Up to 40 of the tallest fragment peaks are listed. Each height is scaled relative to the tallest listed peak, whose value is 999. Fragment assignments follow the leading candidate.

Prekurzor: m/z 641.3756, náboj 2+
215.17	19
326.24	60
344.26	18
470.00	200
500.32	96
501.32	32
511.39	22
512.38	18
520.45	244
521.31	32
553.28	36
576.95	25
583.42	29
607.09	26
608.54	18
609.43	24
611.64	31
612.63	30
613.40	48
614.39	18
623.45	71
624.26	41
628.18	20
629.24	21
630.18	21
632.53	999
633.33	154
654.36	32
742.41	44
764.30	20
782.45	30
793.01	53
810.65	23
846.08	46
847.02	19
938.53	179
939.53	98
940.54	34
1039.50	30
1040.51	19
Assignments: {"215.17": "a2", "326.24": "b3-H2O", "470.00": "y8^2", "500.32": "y4", "501.32": "y4 13C", "520.45": "y9^2", "576.95": "y10^2", "613.40": "y5", "614.39": "y5 13C", "632.53": "precursor-H2O^2", "742.41": "y6", "782.45": "b7", "938.53": "y8", "939.53": "y8 13C", "1039.50": "y9", "1040.51": "y9 13C"}
Possible identities:
1. EITPVEIPQKK [near certain, 99%]
Monoisotopic mass: 1280.7340 Da
Error: +2.1 ppm
Bond coverage: 6 of 10
Observed mass: 1280.737 Da
Stretches of unproven order: P4-V5, P8-K11

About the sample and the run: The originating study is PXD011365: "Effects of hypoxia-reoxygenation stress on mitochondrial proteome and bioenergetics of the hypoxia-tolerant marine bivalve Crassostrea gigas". The sample was taken from Magallana gigas. Digestion: trypsin. Fragment m/z values are accurate only to about 0.5.